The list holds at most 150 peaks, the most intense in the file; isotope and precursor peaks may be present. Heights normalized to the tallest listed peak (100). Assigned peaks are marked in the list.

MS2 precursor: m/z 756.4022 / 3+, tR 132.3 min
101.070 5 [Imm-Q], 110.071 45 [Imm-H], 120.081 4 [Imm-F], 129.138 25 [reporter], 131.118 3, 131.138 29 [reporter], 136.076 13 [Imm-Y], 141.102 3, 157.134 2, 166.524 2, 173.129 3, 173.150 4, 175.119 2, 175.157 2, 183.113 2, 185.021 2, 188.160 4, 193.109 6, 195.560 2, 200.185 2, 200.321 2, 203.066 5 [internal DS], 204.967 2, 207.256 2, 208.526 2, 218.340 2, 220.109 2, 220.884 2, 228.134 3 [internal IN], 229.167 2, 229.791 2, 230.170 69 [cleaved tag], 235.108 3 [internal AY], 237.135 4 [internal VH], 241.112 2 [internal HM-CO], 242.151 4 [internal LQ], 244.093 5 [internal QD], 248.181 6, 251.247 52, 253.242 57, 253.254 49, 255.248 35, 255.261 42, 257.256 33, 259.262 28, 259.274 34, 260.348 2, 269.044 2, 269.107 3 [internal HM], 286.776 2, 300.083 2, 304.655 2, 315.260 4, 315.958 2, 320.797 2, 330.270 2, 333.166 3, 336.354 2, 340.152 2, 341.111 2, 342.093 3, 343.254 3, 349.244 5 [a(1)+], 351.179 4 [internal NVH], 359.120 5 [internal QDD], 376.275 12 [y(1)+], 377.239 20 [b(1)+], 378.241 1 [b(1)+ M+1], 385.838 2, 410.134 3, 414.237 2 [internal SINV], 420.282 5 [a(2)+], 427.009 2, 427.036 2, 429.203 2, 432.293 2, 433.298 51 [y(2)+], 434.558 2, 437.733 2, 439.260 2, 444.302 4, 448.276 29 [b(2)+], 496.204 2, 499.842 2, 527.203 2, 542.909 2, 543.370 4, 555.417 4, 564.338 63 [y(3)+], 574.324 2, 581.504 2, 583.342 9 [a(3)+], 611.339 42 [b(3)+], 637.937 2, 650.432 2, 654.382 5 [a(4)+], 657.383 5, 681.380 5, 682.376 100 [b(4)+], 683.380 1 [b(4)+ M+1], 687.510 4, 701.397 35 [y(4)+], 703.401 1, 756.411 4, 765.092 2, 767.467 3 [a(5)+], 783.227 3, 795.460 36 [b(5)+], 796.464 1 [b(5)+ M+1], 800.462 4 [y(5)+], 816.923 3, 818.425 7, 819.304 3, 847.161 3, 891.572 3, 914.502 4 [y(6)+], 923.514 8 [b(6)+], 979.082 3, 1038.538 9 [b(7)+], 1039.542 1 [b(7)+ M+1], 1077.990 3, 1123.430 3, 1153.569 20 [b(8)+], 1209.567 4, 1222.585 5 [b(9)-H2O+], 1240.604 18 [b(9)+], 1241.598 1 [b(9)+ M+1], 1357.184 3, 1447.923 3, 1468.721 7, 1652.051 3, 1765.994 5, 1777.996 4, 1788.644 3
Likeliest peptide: [TMT6plex]-FAYALQDDSINVHMGK[TMT6plex] (confidence 99%)
Mods: a TMT 6/10/11-plex tag on the N-terminus and a TMT 6/10/11-plex tag on K16 | Chemical formula: C96[13C]8H161N23[15N]2O29S | Calculated monoisotopic mass: 2266.1822 Da | Mass error: +1.1 ppm | Matched intensity: 56% | Bonds covered: 15 of 15 | From protein: Aladin (MGAL_10B045317, A0A8B6GVE8) | Location: 167-182 | Measured neutral mass: 2266.185 Da | Order not shown by the fragments: none

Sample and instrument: Taxon: Mytilus galloprovincialis. Experimental condition: material: oocytes; multiplexed conditions: seawater control, DMSO 1.5 M, ethylene glycol 1.5 M, each cryoprotectant with flash freezing or monitored slow freezing; fraction: 6. Enzyme: trypsin. For these measurements the instrument was LTQ Orbitrap Elite.